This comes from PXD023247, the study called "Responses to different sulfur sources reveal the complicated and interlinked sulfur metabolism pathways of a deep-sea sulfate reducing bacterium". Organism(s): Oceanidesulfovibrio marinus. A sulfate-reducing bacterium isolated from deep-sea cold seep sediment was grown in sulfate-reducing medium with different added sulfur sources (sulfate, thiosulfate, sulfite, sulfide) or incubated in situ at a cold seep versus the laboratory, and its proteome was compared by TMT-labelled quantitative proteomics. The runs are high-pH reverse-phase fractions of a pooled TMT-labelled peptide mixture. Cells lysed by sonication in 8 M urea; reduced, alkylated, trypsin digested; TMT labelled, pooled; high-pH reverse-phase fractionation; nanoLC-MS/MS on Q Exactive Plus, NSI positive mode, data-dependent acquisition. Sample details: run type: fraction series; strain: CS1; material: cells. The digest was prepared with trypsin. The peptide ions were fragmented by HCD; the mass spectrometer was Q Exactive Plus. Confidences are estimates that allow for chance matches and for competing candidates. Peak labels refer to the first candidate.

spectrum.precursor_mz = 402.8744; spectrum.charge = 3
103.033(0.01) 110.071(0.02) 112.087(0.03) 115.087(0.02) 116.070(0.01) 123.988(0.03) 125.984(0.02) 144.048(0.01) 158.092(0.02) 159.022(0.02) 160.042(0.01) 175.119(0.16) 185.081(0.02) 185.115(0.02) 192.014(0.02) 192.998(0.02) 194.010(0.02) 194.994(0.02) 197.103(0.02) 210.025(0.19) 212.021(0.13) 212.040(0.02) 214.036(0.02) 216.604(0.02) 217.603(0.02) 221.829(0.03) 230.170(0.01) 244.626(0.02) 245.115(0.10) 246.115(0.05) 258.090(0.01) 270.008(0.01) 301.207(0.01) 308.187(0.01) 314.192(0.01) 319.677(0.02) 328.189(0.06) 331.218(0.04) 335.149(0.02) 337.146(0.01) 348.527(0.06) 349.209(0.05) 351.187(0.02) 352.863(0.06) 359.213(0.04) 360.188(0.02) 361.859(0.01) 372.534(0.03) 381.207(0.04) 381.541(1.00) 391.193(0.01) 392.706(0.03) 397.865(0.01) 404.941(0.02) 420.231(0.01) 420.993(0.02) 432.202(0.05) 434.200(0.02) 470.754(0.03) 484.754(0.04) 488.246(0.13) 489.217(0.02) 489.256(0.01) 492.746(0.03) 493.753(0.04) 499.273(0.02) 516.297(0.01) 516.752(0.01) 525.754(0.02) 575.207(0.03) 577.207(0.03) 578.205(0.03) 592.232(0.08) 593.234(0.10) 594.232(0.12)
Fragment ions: immonium R-NH3 at 112.09, y1-NH3+ at 158.09, y1+ at 175.12, tag ion at 230.17, y4++ at 244.63, a1+ at 331.22, y6++ at 351.19, b1+ at 359.21, b4++ at 360.19, p-CH4SO+++ at 381.54, y3+ at 391.19, y4+ at 488.25, b3-CH4SO+ at 499.27, b7++ at 516.75
Call: (+229.16)-EM(+15.99)GRPSER (confidence 90%)
Modifications: a TMT 6/10/11-plex tag on the N-terminus and oxidation on M2
Theoretical neutral mass: 1205.6026 Da
Error: -1.0 ppm
Matched intensity: 43%
Bonds covered: 5 of 7
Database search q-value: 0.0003
Source protein: Polyribonucleotide nucleotidyltransferase (pnp, A0ABX6NLN8)
Protein positions: 83-90
Order not shown by the fragments: G3-R4, S6-E7